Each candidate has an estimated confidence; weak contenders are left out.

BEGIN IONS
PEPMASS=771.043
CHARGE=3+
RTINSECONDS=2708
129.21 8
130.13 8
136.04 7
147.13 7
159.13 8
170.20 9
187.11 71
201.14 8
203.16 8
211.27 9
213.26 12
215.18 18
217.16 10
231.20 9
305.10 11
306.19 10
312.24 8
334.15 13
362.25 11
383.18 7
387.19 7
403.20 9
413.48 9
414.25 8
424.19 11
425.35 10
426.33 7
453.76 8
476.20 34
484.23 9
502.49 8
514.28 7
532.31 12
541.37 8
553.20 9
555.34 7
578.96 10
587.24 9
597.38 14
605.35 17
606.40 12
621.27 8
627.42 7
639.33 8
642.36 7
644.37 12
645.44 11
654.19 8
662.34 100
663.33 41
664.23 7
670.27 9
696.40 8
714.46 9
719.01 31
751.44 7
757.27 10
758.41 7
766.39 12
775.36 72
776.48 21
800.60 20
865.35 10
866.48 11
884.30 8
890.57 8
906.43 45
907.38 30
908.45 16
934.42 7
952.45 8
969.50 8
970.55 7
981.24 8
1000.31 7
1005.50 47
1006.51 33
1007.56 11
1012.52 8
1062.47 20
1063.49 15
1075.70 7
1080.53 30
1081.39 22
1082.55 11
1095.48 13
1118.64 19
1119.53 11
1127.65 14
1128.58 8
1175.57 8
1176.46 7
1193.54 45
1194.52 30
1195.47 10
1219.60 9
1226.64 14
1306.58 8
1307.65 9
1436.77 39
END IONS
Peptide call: VSEGEFTDSQIIVMLGENGTGK
Posterior probability: 99%
Other candidates: nothing close
Modified residues: none | Theoretical neutral mass: 2310.1049 Da | Matched intensity: 56% | Bond coverage: 14 of 21 | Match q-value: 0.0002 | Protein: ABC transporter E family member 2 (ABCE2, Q8LPJ4) | Location: 366-387
Annotated peaks:
| m/z | ion |
|---|---|
| 130.13 | y1-NH3 |
| 147.13 | y1 |
| 159.13 | a2 |
| 187.11 | b2 |
| 305.10 | y3 |
| 362.25 | y4 |
| 453.76 | y9++ |
| 476.20 | y5 |
| 484.23 | b5-H2O |
| 587.24 | y6-H2O |
| 597.38 | b11++ |
| 605.35 | y6 |
| 621.27 | a6 |
| 662.34 | y7 |
| 663.33 | y7 13C |
| 775.36 | y8 |
| 776.48 | y8 13C |
| 865.35 | b8 |
| 906.43 | y9 |
| 907.38 | y9 13C |
| 934.42 | b9-H2O |
| 952.45 | b9 |
| 1005.50 | y10 |
| 1006.51 | y10 13C |
| 1062.47 | b10-H2O |
| 1063.49 | b10-H2O 13C |
| 1080.53 | b10 |
| 1081.39 | b10 13C |
| 1118.64 | y11 |
| 1119.53 | y11 13C |
| 1175.57 | b11-H2O |
| 1176.46 | b11-H2O 13C |
| 1193.54 | b11 |
| 1194.52 | b11 13C |
| 1306.58 | b12 |

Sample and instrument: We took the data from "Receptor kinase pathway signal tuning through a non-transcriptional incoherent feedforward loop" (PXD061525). The sample was sourced from Arabidopsis thaliana. Sample conditions: treatment: mock; material: seedlings; time: 2 h treatment; extract: anti-GFP immunoprecipitate, MAKR5 gel band 60-100 kDa. Cleaved with trypsin. The experiment used Orbitrap Fusion as its mass spectrometer. Fragment tolerance: 0.5 m/z.